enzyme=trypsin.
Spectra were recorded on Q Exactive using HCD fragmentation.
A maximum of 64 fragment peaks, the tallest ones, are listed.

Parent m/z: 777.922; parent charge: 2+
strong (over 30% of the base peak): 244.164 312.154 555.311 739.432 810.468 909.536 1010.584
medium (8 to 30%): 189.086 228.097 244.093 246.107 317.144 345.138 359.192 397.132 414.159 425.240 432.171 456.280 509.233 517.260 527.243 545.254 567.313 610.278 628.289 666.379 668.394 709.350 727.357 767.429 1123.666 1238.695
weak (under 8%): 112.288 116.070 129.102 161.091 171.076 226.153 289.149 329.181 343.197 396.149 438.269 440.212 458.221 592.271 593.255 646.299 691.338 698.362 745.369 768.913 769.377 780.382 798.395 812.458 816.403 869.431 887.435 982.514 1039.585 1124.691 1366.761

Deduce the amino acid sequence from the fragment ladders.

Charge 2+ and m/z 777.922 put the neutral mass of the precursor at 1553.829 Da.

y fragments, read from the C-terminus, starting with one water and one proton (19.018):
y2 244.164: +225.146 = maybe K + P; order not shown
y3 359.192: +115.028 = D
y5 555.311: +196.119 = maybe P + V; order not shown
y6 668.394: +113.083 = L/I
y7 739.432: +71.038 = A
y8 810.468: +71.036 = A
y9 909.536: +99.068 = V
y10 1010.584: +101.048 = T
y11 1123.666: +113.082 = L/I
y12 1238.695: +115.029 = D
y(n) 1366.761: +128.066 = maybe Q, or A + G; order not shown
The gap from the last y ion to the whole peptide (MH+) is 188.08, which corresponds to maybe G + M, or S + T; order not shown

b series, N-terminal end first, starting from the mass of a proton (1.007):
b2 189.086: +188.079 = maybe G + M, or S + T; order not shown
b3 246.107: +57.021 = G
b4 317.144: +71.037 = A
b5 432.171: +115.027 = D
b6 545.254: +113.083 = L/I
b7 646.299: +101.045 = T
b8 745.369: +99.070 = V
b9 816.403: +71.034 = A
b10 887.435: +71.032 = A

So far the sequence reads [gap 188.079]GADLTVAAL[gap 196.119]D[gap 225.146], with masses in place of the unread parts. Any L could be I.

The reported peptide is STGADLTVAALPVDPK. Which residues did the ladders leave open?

ST accounts for the 188.079 gap (calc. 188.080).
PV accounts for the 196.119 gap (calc. 196.121).
PK accounts for the 225.146 gap (calc. 225.148).
Total: 1553.830 Da calculated, 1553.829 Da from the precursor.

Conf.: secure, 99%
Explained peaks:
244.164 y2 +PK
359.192 y3 +D
555.311 y5 +PV
668.394 y6 +L
739.432 y7 +A
810.468 y8 +A
909.536 y9 +V
1010.584 y10 +T
1123.666 y11 +L
1238.695 y12 +D
1366.761 y14 +GA
189.086 b2 +ST
246.107 b3 +G
317.144 b4 +A
432.171 b5 +D
545.254 b6 +L
646.299 b7 +T
745.369 b8 +V
816.403 b9 +A
887.435 b10 +A
129.102 y1-H2O
226.153 y2-H2O
171.076 b2-H2O
228.097 b3-H2O
414.159 b5-H2O
527.243 b6-H2O
628.289 b7-H2O
727.357 b8-H2O
798.395 b9-H2O
869.431 b10-H2O
982.514 b11-H2O
161.091 a2
289.149 a4
517.260 a6
768.913 precursor-H2O²⁺
244.093 internal GAD
312.154 internal PVD
343.197 internal TVAA
345.138 internal TGAD
425.240 internal LPVD